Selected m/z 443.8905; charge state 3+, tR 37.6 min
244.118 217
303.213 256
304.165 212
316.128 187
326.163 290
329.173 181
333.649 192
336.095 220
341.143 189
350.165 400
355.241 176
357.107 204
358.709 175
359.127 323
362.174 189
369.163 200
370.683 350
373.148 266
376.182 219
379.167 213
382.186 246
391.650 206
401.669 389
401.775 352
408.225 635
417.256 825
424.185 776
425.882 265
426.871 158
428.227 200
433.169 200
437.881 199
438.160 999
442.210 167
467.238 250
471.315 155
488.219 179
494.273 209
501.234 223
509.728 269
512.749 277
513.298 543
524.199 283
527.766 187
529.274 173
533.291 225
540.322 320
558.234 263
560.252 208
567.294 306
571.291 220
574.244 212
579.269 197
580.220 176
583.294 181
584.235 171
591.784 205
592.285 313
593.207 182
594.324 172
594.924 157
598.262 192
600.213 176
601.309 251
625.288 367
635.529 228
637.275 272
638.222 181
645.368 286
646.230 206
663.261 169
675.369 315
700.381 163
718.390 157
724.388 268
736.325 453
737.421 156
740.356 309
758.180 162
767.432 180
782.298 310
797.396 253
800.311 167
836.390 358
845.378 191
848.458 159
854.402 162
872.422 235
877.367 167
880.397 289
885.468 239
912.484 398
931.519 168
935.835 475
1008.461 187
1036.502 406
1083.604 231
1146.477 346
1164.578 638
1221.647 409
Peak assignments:
- y2, 303.213
- y5-H2O 2+, 326.163
- y6-NH3 2+, 362.174
- y6 2+, 370.683
- y3, 417.256
- p-H2O 3+, 437.881
- y9 2+, 527.766
- y10 2+, 591.784
- y6, 740.356
- b7-H2O, 782.298
- b7, 800.311
- y7-H2O, 836.390
- y7, 854.402
- y9-H2O, 1036.502
- y10-H2O, 1164.578
Possible identities:
  FQSLNADINKR, carrying an aluminium ion in place of three protons (+23.958 Da) at an undetermined site (0.90)
Taxon: Homo sapiens
Observed mass: 1328.650 Da

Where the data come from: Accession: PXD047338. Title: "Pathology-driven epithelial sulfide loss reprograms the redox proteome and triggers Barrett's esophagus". The sample is from Homo sapiens. The sample: material: esophageal biopsy. Digestion: trypsin. Mass spectrometer used: timsTOF Pro 2.